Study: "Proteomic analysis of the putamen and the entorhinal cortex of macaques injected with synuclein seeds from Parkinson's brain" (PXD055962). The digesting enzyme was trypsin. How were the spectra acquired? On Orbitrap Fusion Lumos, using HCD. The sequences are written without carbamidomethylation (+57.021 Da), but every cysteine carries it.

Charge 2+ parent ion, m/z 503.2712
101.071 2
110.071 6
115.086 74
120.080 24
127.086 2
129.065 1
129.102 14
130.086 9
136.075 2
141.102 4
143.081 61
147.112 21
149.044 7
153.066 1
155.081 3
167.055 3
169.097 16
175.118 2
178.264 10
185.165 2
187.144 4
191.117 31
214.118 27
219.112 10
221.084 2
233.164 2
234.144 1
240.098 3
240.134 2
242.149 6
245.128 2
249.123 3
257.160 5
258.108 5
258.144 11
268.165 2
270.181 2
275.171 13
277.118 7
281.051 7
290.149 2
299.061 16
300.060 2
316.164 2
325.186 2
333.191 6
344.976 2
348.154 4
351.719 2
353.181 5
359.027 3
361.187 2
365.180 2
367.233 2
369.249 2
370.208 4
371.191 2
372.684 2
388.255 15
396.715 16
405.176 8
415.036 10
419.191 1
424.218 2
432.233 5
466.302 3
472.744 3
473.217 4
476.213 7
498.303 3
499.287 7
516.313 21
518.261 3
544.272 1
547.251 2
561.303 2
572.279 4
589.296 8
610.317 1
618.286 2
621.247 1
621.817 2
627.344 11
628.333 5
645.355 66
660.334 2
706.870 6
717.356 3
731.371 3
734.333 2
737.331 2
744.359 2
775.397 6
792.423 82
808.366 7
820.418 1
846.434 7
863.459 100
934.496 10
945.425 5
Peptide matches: {"AAAFEQLQK": "99%"}
Monoisotopic mass: 1004.5291 Da | Error: -1.2 ppm | Share of listed intensity explained: 79% | Cleavages seen: 8 of 8 | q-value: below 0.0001 | Observed mass: 1004.528 Da | Stretches of unproven order: none
Peak assignments: y7 at 863.46, y6 at 792.42, a2 at 115.09, y5 at 645.36, b2 at 143.08, int(AF-CO) at 191.12, b3 at 214.12, immonium F at 120.08, y4 at 516.31, y1 at 147.11, y6++ at 396.72, y3 at 388.26, y1-H2O at 129.10, y2 at 275.17, y2-NH3 at 258.14, y5-H2O at 627.34, y8 at 934.50, int(AF) at 219.11, y1-NH3 at 130.09, int(FEQ) at 405.18, int(AFEQ) at 476.21, int(FE) at 277.12, y7-NH3 at 846.43, y4-NH3 at 499.29, a4 at 333.19, int(QL) at 242.15, y6-NH3 at 775.40, y2-H2O at 257.16, y5-NH3 at 628.33, int(EQL-H2O) at 353.18, int(EQ) at 258.11, y7++ at 432.23, int(QLQ) at 370.21, int(AFE) at 348.15, int(FEQL) at 518.26, y4-H2O at 498.30, int(FE-CO) at 249.12, b7 at 731.37, int(EQ-H2O) at 240.10, int(AAF) at 290.15, immonium Q at 101.07, b6 at 618.29, b4 at 361.19, int(EQL) at 371.19, int(AAFE) at 419.19